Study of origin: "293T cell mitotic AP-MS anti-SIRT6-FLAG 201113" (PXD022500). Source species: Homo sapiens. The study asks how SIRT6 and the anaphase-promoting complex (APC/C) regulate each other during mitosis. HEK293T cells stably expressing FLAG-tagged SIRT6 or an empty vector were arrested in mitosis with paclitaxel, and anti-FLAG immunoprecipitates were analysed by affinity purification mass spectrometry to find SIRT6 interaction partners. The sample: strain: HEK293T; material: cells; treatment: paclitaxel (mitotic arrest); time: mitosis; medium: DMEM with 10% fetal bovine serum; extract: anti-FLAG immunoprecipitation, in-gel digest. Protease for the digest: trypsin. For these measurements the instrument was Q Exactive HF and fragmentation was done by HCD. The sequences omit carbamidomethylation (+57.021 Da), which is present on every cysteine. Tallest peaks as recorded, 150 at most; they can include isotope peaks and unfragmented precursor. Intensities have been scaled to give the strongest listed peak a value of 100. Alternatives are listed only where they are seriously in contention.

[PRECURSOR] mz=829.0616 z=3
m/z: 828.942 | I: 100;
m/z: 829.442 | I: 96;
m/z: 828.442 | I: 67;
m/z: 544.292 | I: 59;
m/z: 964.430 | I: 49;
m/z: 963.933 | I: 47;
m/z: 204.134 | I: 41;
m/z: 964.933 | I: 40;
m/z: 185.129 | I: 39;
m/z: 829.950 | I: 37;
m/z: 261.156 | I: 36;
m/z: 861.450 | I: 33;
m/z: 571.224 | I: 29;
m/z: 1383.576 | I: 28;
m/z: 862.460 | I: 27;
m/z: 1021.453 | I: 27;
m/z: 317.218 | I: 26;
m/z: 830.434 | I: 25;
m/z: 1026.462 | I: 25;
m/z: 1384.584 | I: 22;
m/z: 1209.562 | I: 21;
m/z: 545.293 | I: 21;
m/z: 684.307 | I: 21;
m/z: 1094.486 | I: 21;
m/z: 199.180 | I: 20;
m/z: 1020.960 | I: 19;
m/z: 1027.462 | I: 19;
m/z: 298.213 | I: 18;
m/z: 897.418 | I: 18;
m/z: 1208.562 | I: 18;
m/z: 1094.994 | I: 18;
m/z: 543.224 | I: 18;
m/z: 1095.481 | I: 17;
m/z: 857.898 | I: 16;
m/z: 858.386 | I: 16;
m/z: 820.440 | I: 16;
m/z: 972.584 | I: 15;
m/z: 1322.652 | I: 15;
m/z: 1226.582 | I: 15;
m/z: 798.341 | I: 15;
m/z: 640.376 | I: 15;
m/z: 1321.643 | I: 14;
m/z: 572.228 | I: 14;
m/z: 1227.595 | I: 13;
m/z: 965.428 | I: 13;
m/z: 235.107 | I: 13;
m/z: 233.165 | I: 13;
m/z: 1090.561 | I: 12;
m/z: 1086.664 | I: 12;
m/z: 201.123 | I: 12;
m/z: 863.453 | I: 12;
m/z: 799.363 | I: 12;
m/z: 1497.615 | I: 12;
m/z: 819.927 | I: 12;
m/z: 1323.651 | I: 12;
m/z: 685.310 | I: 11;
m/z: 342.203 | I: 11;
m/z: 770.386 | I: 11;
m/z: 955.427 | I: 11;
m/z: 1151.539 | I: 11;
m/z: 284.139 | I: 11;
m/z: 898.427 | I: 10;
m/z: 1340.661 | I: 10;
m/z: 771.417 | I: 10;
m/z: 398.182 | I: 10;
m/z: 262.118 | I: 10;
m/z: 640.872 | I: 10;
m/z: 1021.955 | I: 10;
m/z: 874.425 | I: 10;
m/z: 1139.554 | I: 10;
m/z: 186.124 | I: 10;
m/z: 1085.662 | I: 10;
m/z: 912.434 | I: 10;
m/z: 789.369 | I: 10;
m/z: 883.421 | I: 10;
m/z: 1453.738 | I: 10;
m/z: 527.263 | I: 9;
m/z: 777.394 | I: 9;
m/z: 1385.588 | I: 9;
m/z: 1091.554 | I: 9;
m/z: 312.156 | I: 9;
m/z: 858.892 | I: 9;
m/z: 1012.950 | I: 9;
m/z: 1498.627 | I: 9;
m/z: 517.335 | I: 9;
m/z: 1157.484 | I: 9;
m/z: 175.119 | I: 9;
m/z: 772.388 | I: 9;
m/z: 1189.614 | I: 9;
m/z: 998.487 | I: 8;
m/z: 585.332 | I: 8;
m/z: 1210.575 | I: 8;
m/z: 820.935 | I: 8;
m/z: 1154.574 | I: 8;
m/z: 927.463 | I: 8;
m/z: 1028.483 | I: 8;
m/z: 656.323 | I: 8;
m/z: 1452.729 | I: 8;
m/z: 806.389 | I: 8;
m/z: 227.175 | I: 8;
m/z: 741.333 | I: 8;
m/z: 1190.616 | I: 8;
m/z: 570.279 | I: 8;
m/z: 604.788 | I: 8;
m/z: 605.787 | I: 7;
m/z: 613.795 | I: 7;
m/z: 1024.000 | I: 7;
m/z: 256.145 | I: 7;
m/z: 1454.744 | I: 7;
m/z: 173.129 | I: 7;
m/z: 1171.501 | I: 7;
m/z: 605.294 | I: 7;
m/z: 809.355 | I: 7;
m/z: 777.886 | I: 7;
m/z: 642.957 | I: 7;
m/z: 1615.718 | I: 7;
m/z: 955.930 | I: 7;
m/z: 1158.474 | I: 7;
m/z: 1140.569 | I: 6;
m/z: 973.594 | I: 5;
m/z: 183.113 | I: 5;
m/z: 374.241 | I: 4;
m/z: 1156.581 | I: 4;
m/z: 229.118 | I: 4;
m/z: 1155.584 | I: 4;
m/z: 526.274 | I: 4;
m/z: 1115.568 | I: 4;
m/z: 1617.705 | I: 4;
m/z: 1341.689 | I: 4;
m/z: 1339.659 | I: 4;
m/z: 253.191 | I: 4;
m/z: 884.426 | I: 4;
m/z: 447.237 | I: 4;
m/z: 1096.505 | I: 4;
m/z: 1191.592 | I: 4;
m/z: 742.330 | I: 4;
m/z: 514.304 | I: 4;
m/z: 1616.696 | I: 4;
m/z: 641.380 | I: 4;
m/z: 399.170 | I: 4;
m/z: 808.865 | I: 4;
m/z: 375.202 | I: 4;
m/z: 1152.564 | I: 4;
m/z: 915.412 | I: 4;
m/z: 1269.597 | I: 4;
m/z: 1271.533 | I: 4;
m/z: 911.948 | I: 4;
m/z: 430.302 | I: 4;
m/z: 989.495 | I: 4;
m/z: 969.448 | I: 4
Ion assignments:
261.16 y2 +NK
447.24 y3 +W
544.29 y4 +P
770.39 y6 +PE
998.49 y8 +NN
1154.57 y9 +R
1269.60 y10 +D
1615.72 y12 +CW
857.90 y13²⁺ +V
915.41 y14²⁺ +D
963.93 y15²⁺ +P
1020.96 y16²⁺ +N
1094.49 y17²⁺ +F
185.13 b2 +LA
298.21 b3 +L
771.42 b7
527.26 y4-NH3
799.36 y12-H2O²⁺
955.43 y15-NH3²⁺
312.16 int(PDV)
375.20 int(LFN)
398.18 int(PWN)
545.29 y4 isotope
955.93 y15-NH3²⁺ isotope
964.43 y15²⁺ isotope
964.93 y15²⁺ 2nd isotope
965.43 y15²⁺ 3rd isotope
1094.99 y17²⁺ isotope
1155.58 y9 isotope
1156.58 y9 2nd isotope
Leading candidate: LALFNPDVCWDRNNPEPWNK
Confidence: 0.99
Alternative assignments: -
Modified residues: only the fixed ones
Molecular formula: C112H161N31O32S
Monoisotopic mass: 2484.1645 Da
Precursor mass error: -0.6 ppm
Share of listed intensity explained: 25%
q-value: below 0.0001
Observed mass: 2484.163 Da
Stretches of unproven order: L1-A2, C9-W10, P15-E16, N19-K20